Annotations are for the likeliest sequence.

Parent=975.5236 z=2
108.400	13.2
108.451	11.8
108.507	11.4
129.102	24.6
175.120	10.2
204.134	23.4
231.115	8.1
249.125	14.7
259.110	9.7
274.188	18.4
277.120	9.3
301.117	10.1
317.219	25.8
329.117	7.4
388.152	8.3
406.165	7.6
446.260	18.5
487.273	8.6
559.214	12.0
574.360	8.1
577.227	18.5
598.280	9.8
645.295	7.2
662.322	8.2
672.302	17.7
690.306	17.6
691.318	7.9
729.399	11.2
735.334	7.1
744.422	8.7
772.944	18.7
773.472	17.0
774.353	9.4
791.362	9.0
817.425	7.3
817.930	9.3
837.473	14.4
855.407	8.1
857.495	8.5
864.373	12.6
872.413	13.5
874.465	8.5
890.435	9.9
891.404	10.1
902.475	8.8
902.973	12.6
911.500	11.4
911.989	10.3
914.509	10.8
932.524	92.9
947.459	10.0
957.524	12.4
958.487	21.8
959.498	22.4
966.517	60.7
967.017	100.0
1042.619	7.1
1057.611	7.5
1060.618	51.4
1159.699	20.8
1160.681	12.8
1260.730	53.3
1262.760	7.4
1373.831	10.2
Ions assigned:
| m/z | ion |
|---|---|
| 204.134 | y_2+ |
| 317.219 | y_3+ |
| 446.260 | y_4+ |
| 574.360 | y_5+ |
| 932.524 | y_8+ |
| 1060.618 | y_9+ |
| 1159.699 | y_10+ |
| 1260.730 | y_11+ |
| 1373.831 | y_12+ |
| 744.422 | y_13++ |
| 772.944 | y_14++ |
| 837.473 | y_15++ |
| 277.120 | b_2+ |
| 406.165 | b_3+ |
| 577.227 | b_5+ |
| 690.306 | b_6+ |
| 791.362 | b_7+ |
| 890.435 | b_8+ |
| 817.425 | b_14++ |
| 902.475 | b_16++ |
| 129.102 | y_1-H2O+ |
| 914.509 | y_8-H2O+ |
| 1042.619 | y_9-H2O+ |
| 259.110 | b_2-H2O+ |
| 388.152 | b_3-H2O+ |
| 559.214 | b_5-H2O+ |
| 672.302 | b_6-H2O+ |
| 872.413 | b_8-H2O+ |
| 249.125 | a_2+ |
| 662.322 | a_6+ |
| 966.517 | prec-H2O++ |
| 967.017 | prec-NH3++ |
| 301.117 | EGN internal |
| 729.399 | PNFKEL internal |
| 817.930 | b_14++ isotope |
| 902.973 | b_16++ isotope |
Best hit: EFEGNITVKPNFKELGK
Match confidence: 0.99
Elemental formula: C89H140N22O27; Error: +3.5 ppm; Matched intensity: 71%; Cleavages seen: 13 of 16; Protein match: Isoleucine--tRNA ligase (ileS, Q6LX78); Residues: 861-877; Residues the ladder does not order: E1-F2, P10-F12

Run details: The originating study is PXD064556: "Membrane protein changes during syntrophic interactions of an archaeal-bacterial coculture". Organisms in this study: Nitratidesulfovibrio vulgaris str. Hildenborough and Methanococcus maripaludis S2. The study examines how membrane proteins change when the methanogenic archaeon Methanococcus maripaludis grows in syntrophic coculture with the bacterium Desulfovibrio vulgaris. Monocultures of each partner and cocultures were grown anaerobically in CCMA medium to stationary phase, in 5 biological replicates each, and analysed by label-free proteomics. Sample conditions: treatment: monoculture; material: whole cells; medium: CCMA medium, anaerobic, 37 °C; time: stationary phase. Digestion protease: trypsin. How were the spectra acquired? On Orbitrap Exploris 480, using HCD.